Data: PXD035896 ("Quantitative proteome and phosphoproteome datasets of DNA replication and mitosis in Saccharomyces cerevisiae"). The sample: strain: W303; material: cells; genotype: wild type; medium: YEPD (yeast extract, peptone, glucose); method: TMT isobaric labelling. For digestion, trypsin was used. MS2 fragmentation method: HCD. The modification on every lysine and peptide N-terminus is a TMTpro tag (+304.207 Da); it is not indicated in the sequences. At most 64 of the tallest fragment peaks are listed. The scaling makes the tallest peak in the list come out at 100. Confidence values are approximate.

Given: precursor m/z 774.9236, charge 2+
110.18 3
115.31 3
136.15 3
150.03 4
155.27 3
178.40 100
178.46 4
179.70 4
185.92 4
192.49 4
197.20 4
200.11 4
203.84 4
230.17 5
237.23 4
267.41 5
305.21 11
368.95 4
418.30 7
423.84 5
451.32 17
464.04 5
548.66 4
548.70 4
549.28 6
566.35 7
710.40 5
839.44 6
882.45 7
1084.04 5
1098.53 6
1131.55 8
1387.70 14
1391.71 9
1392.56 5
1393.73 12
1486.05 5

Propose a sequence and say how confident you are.
LYEGDTDK
Probability: 0.95

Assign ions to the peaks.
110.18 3 none
115.31 3 none
136.15 3 none
150.03 4 none
155.27 3 none
178.40 100 none
178.46 4 none
179.70 4 none
185.92 4 none
192.49 4 none
197.20 4 none
200.11 4 none
203.84 4 none
230.17 5 none
237.23 4 none
267.41 5 none
305.21 11 intact tag
368.95 4 none
418.30 7 b(1)
423.84 5 none
451.32 17 y(1)
464.04 5 none
548.66 4 none
548.70 4 none
549.28 6 none
566.35 7 y(2)
710.40 5 b(3)
839.44 6 y(5)
882.45 7 b(5)
1084.04 5 none
1098.53 6 b(7)
1131.55 8 y(7)
1387.70 14 none
1391.71 9 none
1392.56 5 none
1393.73 12 none
1486.05 5 none